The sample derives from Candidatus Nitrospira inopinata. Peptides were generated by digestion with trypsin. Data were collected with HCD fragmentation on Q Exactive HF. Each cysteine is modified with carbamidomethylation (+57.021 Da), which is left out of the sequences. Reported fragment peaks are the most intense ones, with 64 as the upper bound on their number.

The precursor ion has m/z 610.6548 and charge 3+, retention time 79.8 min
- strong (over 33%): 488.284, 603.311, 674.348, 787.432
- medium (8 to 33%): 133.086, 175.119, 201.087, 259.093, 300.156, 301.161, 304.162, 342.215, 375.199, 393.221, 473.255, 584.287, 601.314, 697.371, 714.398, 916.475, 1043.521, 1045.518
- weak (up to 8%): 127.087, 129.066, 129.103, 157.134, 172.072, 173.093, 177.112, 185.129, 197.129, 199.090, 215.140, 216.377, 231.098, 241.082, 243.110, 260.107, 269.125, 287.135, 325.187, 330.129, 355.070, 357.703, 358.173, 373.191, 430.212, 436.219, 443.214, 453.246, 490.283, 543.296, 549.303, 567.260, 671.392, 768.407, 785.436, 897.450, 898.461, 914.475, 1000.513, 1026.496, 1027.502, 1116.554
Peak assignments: {"y1": 175.119, "y2": 304.162, "y3": 375.199, "y4": 488.284, "y5": 603.311, "y6": 674.348, "y7": 787.432, "y8": 916.475, "y9": 1045.518, "y10": 1116.554, "b3": 342.215, "b4": 473.255, "b5": 601.314, "b5++": 301.161, "b6": 714.398, "b6++": 357.703, "b7": 785.436, "b7++": 393.221, "b8": 914.475, "b9": 1043.521, "y2-NH3": 287.135, "y3-NH3": 358.173, "y8-H2O": 898.461, "y9-H2O": 1027.502, "b3-NH3": 325.187, "b5-NH3": 584.287, "b6-NH3": 697.371, "b7-NH3": 768.407, "b8-NH3": 897.450, "b9-NH3": 1026.496, "LA-CO internal": 157.134, "AE-CO internal": 173.093, "LA internal": 185.129, "AE internal": 201.087, "EE-CO internal": 231.098, "EE-H2O internal": 241.082, "EE internal": 259.093, "MQ internal": 260.107, "IAD internal": 300.156, "AEE internal": 330.129, "LMQ internal": 373.191, "GLMQ internal": 430.212, "LAEE internal": 443.214}
Plausible peptides:
#1 [+43.0058]-KGLMQLAEEIADLAER (85%)
#2 something else (15%)
PTMs: carbamylation on the N-terminus; Precursor mass error: +4.0 ppm; Cleavages seen: 13 of 15; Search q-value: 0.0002; Neutral mass: 1828.943 Da; Order not shown by the fragments: K1-L3